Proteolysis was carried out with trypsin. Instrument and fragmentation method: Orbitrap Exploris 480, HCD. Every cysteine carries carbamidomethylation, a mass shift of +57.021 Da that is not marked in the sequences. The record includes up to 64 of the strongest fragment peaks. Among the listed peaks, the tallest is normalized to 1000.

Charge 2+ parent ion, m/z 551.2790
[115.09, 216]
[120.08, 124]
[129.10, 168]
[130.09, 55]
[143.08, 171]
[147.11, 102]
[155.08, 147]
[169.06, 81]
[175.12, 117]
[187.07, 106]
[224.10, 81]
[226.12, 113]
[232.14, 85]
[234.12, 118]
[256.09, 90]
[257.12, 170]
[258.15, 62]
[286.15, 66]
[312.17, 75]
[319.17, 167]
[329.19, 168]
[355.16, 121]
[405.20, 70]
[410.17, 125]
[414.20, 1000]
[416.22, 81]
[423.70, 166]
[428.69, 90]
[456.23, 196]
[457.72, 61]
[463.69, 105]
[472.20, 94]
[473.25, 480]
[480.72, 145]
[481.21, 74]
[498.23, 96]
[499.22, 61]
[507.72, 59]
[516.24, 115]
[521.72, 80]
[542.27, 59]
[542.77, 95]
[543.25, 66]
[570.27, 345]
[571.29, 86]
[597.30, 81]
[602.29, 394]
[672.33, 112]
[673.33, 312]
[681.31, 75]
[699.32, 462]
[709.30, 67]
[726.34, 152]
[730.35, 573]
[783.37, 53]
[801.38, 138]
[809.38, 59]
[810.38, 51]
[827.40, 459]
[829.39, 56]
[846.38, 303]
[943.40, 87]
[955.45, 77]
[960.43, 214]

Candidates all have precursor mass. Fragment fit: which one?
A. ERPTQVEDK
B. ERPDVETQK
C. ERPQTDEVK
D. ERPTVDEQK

B fits best.

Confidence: strong
Annotation:
mz,ion
414.20,b(7)^2+
827.40,b(7)
129.10,y(1)-H2O
726.34,b(6)
355.16,b(6)-NH3^2+
147.11,y(1)
498.23,b(4)
542.77,prec-NH3^2+
597.30,b(5)
955.45,b(8)
481.21,b(4)-NH3
405.20,b(7)-H2O^2+
709.30,b(6)-NH3
286.15,b(2)
258.15,y(2)-NH3
542.27,prec-H2O^2+
809.38,b(7)-H2O
130.09,y(1)-NH3
810.38,b(7)-NH3
Looks chimeric with: EGSPGAEGSPGR (2+), giving y(1) 175.12, b(2) 187.07, y(2) 232.14, y(3) 329.19, y(4) 416.22, y(5) 473.25, b(6) 499.22, y(6) 602.29, y(7) 673.33, y(8) 730.35